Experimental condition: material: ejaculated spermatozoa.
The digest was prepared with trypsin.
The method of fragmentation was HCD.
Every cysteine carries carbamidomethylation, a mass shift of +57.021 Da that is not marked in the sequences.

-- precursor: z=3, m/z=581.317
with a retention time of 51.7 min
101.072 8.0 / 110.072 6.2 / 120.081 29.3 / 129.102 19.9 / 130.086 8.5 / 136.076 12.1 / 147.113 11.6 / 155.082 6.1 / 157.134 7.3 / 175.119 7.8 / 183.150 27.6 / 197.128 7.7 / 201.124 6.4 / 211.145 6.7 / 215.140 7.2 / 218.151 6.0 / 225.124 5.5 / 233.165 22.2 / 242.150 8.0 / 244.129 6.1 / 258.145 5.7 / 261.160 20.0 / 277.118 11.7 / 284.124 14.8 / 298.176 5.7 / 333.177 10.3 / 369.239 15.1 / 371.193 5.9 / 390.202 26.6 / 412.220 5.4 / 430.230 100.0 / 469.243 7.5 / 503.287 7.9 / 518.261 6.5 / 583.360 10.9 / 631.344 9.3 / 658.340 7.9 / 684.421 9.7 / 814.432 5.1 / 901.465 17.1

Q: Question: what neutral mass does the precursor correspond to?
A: Subtract 1.00728 from the m/z and multiply the result by 3: 1740.929 Da.

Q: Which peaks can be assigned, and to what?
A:
| m/z | ion |
|---|---|
| 147.113 | y1 |
| 333.177 | y3 |
| 430.230 | y4 |
| 658.340 | y6 |
| 814.432 | y8 |
| 901.465 | y9 |
| 261.160 | b2 |
| 390.202 | b3 |
| 503.287 | b4 |
| 631.344 | b5 |
| 129.102 | y1-H2O |
| 130.086 | y1-NH3 |
| 258.145 | y2-H2O |
| 412.220 | y4-H2O |
| 233.165 | a2 |
| 155.082 | int. PG |
| 183.150 | int. PI-CO |
| 201.124 | int. IS |
| 211.145 | int. PI |
| 242.150 | int. IQ |
| 244.129 | int. SGV |
| 277.118 | int. FE |
| 284.124 | int. PGE |
| 298.176 | int. PIS |
| 371.193 | int. EIQ |
| 518.261 | int. FEIQ |
| 101.072 | imm. Q |
| 120.081 | imm. F |

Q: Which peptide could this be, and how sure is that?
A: IFEIQPISGVLDPGEK 0.99

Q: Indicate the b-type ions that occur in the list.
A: b2, b3, b4 and b5.

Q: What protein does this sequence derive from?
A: Hydrocephalus-inducing protein homolog (HYDIN, Q4G0P3), residues 1766 to 1781.

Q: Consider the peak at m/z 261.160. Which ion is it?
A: m/z 261.160, ion b2, the first 2 residues (IF), charge 1+.

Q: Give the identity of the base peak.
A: Assignment for m/z 430.230: y4, i.e. the last 4 residues (PGEK), charge 1+.